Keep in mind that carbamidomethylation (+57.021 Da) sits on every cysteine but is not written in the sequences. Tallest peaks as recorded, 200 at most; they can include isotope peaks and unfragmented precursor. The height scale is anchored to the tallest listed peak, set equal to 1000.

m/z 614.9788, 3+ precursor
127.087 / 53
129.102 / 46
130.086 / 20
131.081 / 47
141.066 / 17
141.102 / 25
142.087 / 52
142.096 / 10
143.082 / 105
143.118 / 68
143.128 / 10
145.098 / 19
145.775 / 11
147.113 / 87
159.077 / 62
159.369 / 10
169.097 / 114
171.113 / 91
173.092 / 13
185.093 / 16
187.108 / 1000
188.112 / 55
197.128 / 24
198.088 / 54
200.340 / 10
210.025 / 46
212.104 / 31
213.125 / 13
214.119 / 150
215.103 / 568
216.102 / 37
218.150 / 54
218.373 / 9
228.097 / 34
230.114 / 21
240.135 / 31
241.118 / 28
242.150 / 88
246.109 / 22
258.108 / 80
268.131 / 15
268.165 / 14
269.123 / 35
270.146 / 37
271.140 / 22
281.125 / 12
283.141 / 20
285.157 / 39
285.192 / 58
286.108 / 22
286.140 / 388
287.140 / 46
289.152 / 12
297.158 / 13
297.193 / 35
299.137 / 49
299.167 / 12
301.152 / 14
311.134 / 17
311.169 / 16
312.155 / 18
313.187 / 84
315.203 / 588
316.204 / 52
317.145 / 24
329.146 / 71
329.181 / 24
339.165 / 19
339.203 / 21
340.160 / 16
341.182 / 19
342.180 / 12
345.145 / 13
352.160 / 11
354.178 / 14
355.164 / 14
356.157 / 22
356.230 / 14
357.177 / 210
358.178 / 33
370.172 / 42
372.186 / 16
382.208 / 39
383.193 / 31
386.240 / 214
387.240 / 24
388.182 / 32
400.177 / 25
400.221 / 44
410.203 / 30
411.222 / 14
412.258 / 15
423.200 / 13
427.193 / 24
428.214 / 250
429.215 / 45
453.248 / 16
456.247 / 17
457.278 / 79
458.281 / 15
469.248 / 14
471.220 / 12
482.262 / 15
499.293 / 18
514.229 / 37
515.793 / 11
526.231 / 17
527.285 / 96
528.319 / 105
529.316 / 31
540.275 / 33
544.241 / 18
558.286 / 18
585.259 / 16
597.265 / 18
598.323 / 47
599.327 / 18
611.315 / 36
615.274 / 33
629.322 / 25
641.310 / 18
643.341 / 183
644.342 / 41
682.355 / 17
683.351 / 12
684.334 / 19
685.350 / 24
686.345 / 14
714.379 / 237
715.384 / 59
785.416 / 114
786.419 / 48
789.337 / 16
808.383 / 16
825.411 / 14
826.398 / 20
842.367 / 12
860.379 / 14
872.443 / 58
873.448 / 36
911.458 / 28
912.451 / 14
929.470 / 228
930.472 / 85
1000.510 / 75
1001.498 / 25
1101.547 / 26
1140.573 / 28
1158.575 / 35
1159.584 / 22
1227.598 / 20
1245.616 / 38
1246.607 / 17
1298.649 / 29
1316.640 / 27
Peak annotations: y1 +K (147.113), y2 +A (218.150), y3 +P (315.203), y4 +A (386.240), y5 +A (457.278), y6 +A (528.319), y7 +D (643.341), y8 +A (714.379), y9 +A (785.416), y10 +S (872.443), y11 +G (929.470), y12 +A (1000.510), y13 +T (1101.547), y14 +G (1158.575), y15 +S (1245.616), y16 +A (1316.640), b2 +DV (215.103), b3 +A (286.140), b4 +A (357.177), b5 +A (428.214), b6 +V (527.285), b7 +A (598.323), b8 +S (685.350), y1-H2O (129.102), y1-NH3 (130.086), y3-H2O (297.193), y11-H2O (911.458), y14-H2O (1140.573), y15-H2O (1227.598), b3-H2O (268.131), b4-H2O (339.165), b5-H2O (410.203), b10-H2O (825.411), a2 (187.108), a4 (329.181), a5 (400.221), internal AS-CO (131.081), internal AS-H2O (141.066), internal AP-CO (141.102), internal AA (143.082), internal VA-CO (143.118), internal TA-CO (145.098), internal AS (159.077), internal AP (169.097), internal VA (171.113), internal TA (173.092), internal GTA-H2O (212.104), internal AAA (214.119), internal SGT-H2O (228.097), internal GTA (230.114), internal AAP (240.135), internal VAA (242.150), internal SGT (246.109), internal AAD (258.108), internal AAAP (311.169), internal VAAA (313.187), internal ASGT (317.145), internal AADA (329.146), a2+i (188.112), y3+i (316.204), b4+i (358.178), b5+i (429.215), y5+i (458.281), b7+i (599.327), y7+i (644.342), y8+i (715.384), y9+i (786.419), y10+i (873.448), y11+i (930.472), y14+i (1159.584)
Top candidate: DVAAAVASGTAGSAADAAAPAK
Confidence: 99%
Theoretical neutral mass: 1841.9119 Da
Intensity explained: 78%
Cleavages seen: 20 of 21
Source protein: Dihydrolipoamide acetyltransferase component of pyruvate dehydrogenase complex (LtaPh_3627200, A0A640KUM4)
Organism: Leishmania tarentolae
Residues whose order the peaks leave open: D1-V2

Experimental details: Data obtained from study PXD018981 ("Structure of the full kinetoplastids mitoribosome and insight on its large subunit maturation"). The study's record names Leishmania tarentolae and Trypanosoma cruzi cruzi. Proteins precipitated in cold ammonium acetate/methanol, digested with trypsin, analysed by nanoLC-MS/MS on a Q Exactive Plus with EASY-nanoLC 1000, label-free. Digestion: trypsin.